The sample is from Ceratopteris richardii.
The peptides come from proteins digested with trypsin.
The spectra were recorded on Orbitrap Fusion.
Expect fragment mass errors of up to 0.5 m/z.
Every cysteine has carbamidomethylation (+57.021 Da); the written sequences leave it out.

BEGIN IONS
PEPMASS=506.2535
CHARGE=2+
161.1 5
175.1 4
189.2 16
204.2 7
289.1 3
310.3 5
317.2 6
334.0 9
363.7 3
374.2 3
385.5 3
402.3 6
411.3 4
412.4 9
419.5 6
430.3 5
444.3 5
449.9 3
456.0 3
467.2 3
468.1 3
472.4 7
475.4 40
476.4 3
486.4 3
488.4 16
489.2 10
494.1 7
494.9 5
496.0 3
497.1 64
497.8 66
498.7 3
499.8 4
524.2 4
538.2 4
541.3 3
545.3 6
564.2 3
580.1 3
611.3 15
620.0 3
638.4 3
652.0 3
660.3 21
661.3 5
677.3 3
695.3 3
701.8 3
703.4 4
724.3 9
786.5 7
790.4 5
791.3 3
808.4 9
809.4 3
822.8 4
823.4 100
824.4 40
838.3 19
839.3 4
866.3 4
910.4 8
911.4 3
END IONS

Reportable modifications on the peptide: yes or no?
No modification to report.

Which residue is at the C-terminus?
It is lysine (K).

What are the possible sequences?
{"TSYDDLIGK": "high"}

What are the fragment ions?
y_2 204.2, y_3 317.2, y_4 430.3, y_5 545.3, y_6 660.3, y_7 823.4, y_7²⁺ 412.4, y_8 910.4, b_2 189.2, b_4 467.2, b_6 695.3, b_7 808.4, b_3-H2O 334.0, b_5-H2O 564.2, b_6-H2O 677.3, b_7-H2O 790.4, a_2 161.1, prec-H2O²⁺ 497.1, y_6 isotope 661.3, b_7-H2O isotope 791.3, b_7 isotope 809.4, y_7 isotope 824.4, y_8 isotope 911.4